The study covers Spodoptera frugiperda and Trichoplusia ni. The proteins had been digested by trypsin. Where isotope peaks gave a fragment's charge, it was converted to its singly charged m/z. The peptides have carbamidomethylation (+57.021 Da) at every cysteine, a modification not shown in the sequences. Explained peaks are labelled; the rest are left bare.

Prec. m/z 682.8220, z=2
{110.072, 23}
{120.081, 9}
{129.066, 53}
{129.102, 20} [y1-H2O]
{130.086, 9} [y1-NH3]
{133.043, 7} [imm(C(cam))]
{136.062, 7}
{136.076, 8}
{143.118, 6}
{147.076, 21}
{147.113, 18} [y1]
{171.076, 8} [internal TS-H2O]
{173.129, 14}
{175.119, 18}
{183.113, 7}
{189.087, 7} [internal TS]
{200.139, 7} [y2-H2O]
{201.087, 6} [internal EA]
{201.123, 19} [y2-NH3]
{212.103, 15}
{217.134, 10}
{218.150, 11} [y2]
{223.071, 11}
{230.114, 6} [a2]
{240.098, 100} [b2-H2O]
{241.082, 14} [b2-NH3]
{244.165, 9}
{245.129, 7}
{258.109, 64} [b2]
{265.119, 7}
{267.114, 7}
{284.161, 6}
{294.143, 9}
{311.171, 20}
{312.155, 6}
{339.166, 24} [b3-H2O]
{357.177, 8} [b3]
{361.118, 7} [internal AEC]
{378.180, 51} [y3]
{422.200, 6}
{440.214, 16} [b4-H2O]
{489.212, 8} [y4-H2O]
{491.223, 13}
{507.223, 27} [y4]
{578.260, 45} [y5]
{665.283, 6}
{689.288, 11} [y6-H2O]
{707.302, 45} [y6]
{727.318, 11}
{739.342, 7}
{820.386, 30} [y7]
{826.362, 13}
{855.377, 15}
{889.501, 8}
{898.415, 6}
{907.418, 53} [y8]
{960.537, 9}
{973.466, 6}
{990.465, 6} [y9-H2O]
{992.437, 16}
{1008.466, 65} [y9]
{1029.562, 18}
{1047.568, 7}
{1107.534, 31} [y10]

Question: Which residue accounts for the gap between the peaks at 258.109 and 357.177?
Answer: The interval measures 99.068 and matches valine (V), residue mass 99.068.

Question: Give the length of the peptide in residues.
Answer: A total of 12 residues.

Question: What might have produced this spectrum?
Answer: EQVTSLEAECAK 0.99

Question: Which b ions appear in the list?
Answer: b2 and b3.

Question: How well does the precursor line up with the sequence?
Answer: The calculated m/z is 682.8217, so the error is +0.4 ppm.

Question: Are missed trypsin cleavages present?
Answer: None present.